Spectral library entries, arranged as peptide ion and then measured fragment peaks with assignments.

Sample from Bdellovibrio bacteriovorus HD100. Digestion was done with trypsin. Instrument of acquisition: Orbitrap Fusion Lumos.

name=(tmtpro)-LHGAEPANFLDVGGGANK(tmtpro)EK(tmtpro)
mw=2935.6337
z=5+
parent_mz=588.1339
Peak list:
547.799 = 100 = b(8)++,
684.907 = 66 = y(8)++,
621.333 = 53 = b(9)++,
406.733 = 45 = b(5)++,
812.458 = 37 = b(5),
490.777 = 34 = b(7)++,
735.387 = 31 = b(11)++,
455.259 = 27 = b(6)++,
791.955 = 23 = y(10)++,
120.081 = 22 = imm. F,
656.397 = 21 = y(7)++,
451.320 = 17 = y(1),
563.856 = 16 = y(4)++,
533.800 = 15,
801.959 = 13,
931.497 = 13,
580.361 = 13 = y(2),
607.336 = 13,
283.139 = 13 = PAN internal,
734.443 = 12 = y(9)++,
226.814 = 11,
506.835 = 11 = y(3)++,
418.299 = 10 = b(1),
801.462 = 10,
627.884 = 10 = y(6)++,
388.288 = 10,
342.211 = 9 = b(4)++,
695.406 = 9,
226.830 = 9,
1208.666 = 8,
475.320 = 8,
305.215 = 8 = tag ion,
804.477 = 7,
306.693 = 7 = b(3)++,
1207.673 = 7,
404.283 = 6,
376.186 = 5 = FLD internal,
726.876 = 5 = b(11)-NH3++,
2980.962 = 4,
1421.774 = 4,
803.967 = 4,
233.180 = 4,
1004.390 = 4,
1150.653 = 4,
721.363 = 3,
1213.696 = 3,
1132.448 = 3,
392.735 = 3,
399.885 = 3,
387.738 = 3,
980.552 = 3 = b(7),
834.446 = 3,
243.108 = 2 = GAN internal,
1003.381 = 2,
234.124 = 2,
229.119 = 2 = LD internal,
1094.615 = 2,
1428.790 = 2,
233.165 = 2,
357.725 = 2,
328.213 = 2,
232.177 = 2,
918.499 = 2,
1212.683 = 2
P(correct): 98%

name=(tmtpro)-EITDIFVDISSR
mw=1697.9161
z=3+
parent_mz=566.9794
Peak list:
763.414 = 100 = b(4),
577.293 = 49 = y(5),
676.361 = 44 = y(6),
462.266 = 35 = y(4),
226.815 = 30,
120.081 = 29 = imm. F,
823.427 = 28 = y(7),
434.257 = 25 = b(1),
876.497 = 24 = b(5),
547.339 = 15 = b(2),
226.831 = 12,
648.389 = 8 = b(3),
332.156 = 7 = y(3)-NH3,
762.413 = 7,
349.183 = 7 = y(3),
219.149 = 7 = FV-CO internal,
419.260 = 6,
136.076 = 6,
362.170 = 6 = FVD internal,
201.123 = 5 = IS internal,
1023.573 = 5 = b(6),
315.694 = 5,
859.483 = 5,
245.124 = 4 = y(2)-NH3,
404.284 = 4,
630.378 = 4 = b(3)-H2O,
175.119 = 4 = y(1),
283.650 = 4,
229.117 = 3 = DI internal,
436.255 = 3,
247.144 = 3 = FV internal,
427.714 = 3,
1156.300 = 3,
745.205 = 2,
604.360 = 2,
736.357 = 2,
560.370 = 2,
445.241 = 2 = y(4)-NH3,
447.289 = 2,
560.268 = 2 = y(5)-NH3,
745.409 = 2 = b(4)-H2O,
238.234 = 2
P(correct): 99%